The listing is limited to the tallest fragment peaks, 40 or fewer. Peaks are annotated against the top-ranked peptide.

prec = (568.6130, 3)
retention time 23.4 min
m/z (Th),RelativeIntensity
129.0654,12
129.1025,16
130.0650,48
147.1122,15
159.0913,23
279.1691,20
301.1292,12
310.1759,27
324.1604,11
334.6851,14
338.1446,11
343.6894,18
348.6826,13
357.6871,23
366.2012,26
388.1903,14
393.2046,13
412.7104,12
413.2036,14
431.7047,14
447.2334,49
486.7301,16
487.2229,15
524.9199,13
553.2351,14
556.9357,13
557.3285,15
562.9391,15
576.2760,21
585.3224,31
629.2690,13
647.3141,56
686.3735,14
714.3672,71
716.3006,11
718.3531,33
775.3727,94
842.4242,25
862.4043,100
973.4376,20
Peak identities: 147.1122 = y1 +K, 310.1759 = y2 +Y, 447.2334 = y3 +H, 576.2760 = y4 +E, 647.3141 = y5 +A, 324.1604 = y5++, 718.3531 = y6 +A, 775.3727 = y7 +G, 388.1903 = y7++, 862.4043 = y8 +S, 431.7047 = y8++, 585.3224 = b3 +RK[GG]W, 714.3672 = b4 +E, 357.6871 = b4++, 842.4242 = b5 +Q, 129.1025 = y1-H2O, 973.4376 = y9-NH3, 486.7301 = y9-H2O++, 487.2229 = y9-NH3++, 348.6826 = b4-H2O++, 412.7104 = b5-H2O++, 413.2036 = b5-NH3++, 557.3285 = a3, 686.3735 = a4, 562.9391 = parent-NH3+++, 129.0654 = GA internal, 301.1292 = HY internal, 338.1446 = AEH internal, 159.0913 = imm(W)
Proposed peptide: RK[GG]WEQSGAAEHYK
Confidence: very high, 99%
Mods: a diglycine remnant of ubiquitin on K2; Molecular formula: C74H110N24O23; Calculated monoisotopic mass: 1702.8176 Da; Mass error: -0.2 ppm; Matched intensity: 80%; Bonds covered: 10 of 12; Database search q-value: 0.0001; Taxon: Mus musculus; Measured neutral mass: 1702.817 Da

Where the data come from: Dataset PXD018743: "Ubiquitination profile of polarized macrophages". The sample originates from Mus musculus. Sample conditions: material: macrophages; treatment: lipopolysaccharide; extract: K-ε-GG ubiquitin remnant peptide enrichment. Proteins were cut into peptides with trypsin. Measured on Q Exactive (HCD).